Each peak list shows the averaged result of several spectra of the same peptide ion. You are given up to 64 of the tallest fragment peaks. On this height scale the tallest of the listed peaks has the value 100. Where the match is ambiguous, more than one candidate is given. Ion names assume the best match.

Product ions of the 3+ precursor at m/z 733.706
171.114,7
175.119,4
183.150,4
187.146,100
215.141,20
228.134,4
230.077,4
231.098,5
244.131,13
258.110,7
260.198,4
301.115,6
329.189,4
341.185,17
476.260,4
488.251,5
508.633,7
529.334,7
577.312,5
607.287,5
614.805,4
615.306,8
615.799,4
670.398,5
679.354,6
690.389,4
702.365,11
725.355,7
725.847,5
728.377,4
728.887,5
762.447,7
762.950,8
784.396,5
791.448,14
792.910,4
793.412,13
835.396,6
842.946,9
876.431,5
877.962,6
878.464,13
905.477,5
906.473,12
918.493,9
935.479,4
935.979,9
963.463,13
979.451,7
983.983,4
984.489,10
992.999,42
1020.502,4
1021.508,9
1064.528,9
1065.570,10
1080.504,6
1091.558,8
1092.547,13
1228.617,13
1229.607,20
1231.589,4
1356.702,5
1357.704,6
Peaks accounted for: 171.114 int(AV) | 175.119 y1 | 187.146 a2 | 215.141 b2 | 228.134 int(LN) | 230.077 int(ND) | 301.115 int(NDA) | 329.189 b3 | 476.260 y4 | 577.312 y5 | 615.306 y11 2+ | 615.799 y11 2+ 13C | 679.354 y12 2+ | 690.389 y6 | 725.355 b7-H2O | 728.887 y13 2+ | 784.396 y14-H2O 2+ | 791.448 y7 | 793.412 y14 2+ | 842.946 y15 2+ | 878.464 y16 2+ | 906.473 y8 | 935.979 b17 2+ | 983.983 y18-H2O 2+ | 984.489 y18-NH3 2+ | 992.999 y18 2+ | 1021.508 y9 | 1092.547 y10 | 1229.607 y11 | 1357.704 y12
Proposed peptide: TLNDAVEVKHADN[+0.9840]TLTFGPR
Match confidence: confident, 99%
Modifications: deamidation on N13; Monoisotopic mass: 2198.0968 Da; Intensity explained: 61%; Backbone bonds with an ion: 17 of 19; Protein's organism: Escherichia coli

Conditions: The sample is from Escherichia coli. Peptides were fragmented with HCD.